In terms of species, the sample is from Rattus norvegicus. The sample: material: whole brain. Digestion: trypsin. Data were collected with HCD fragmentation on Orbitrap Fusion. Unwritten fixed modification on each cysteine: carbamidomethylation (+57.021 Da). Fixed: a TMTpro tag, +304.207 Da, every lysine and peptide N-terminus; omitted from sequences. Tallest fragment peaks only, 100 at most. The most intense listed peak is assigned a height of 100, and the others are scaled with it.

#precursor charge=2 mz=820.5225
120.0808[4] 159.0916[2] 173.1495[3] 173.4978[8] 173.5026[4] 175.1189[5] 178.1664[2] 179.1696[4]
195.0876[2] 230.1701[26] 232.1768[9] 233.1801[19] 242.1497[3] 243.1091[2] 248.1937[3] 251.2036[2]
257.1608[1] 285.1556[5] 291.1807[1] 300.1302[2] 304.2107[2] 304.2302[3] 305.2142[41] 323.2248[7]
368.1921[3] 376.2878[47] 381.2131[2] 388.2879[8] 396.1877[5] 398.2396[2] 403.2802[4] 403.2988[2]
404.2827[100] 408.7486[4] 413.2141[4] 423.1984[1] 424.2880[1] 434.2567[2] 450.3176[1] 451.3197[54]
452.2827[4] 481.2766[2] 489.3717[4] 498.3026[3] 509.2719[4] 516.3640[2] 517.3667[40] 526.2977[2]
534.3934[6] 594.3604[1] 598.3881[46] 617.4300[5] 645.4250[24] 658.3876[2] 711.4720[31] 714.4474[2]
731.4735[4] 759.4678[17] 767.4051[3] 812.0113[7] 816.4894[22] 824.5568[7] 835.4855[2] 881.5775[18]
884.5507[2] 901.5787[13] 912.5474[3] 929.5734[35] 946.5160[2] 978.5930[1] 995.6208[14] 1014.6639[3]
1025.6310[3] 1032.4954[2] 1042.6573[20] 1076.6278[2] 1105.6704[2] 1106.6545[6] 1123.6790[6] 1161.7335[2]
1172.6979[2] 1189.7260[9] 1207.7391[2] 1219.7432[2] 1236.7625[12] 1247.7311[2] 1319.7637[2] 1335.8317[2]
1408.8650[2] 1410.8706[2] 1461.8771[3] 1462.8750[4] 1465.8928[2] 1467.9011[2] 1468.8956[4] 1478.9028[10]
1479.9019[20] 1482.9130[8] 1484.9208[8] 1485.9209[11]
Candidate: VLQNGLLFK
Est. probability: 50%
Other contenders: VIQNGILFK - 50%
Peak annotations (first sequence):
120.0808	F immonium
242.1497	internal LQ
243.1091	internal QN
285.1556	internal NGL
300.1302	internal QNG
305.2142	tag ion
376.2878	a1
398.2396	internal NGLL
404.2827	b1
413.2141	internal LQNG
451.3197	y1
489.3717	a2
517.3667	b2
598.3881	y2
617.4300	a3
645.4250	b3
711.4720	y3
731.4735	a4
759.4678	b4
812.0113	prec-NH3++
816.4894	b5
824.5568	y4
881.5775	y5
901.5787	a6
912.5474	b6-NH3
929.5734	b6
978.5930	y6-NH3
995.6208	y6
1014.6639	a7
1025.6310	b7-NH3
1042.6573	b7
1106.6545	y7-NH3
1123.6790	y7
1161.7335	a8
1172.6979	b8-NH3
1189.7260	b8
1219.7432	y8-NH3
1236.7625	y8